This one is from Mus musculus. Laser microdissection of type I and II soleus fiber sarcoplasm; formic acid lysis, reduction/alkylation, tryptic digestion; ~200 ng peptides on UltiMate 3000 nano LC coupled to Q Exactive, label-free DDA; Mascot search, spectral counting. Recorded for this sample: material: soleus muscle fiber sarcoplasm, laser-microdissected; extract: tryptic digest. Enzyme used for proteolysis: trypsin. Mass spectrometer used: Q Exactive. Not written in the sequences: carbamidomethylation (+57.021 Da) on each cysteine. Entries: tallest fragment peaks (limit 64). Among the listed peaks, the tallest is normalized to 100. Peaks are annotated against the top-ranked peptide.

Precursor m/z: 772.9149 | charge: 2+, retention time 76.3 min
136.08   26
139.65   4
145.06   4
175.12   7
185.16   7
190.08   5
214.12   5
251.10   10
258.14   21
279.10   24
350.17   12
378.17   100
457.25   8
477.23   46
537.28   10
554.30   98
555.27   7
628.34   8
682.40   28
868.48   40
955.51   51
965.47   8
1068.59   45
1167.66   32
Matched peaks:
378.17,b_3
554.30,y_5
955.51,y_8
477.23,b_4
1068.59,y_9
868.48,y_7
1167.66,y_10
682.40,y_6
136.08,Y immonium
279.10,b_2
350.17,a_3
537.28,y_5-NH3
251.10,a_2
457.25,y_4
175.12,y_1
First choice: [Formyl]-SYVVLSWKPPGQR 85%
Modifications: formylation on the N-terminus; Formula: C72H109N19O19; Precursor mass error: +0.3 ppm; Matched intensity: 89%; Source protein: Myomesin-1 (Myom1, Q62234); Neutral mass: 1543.815 Da; Residues the ladder does not order: S1-Y2, P10-Q12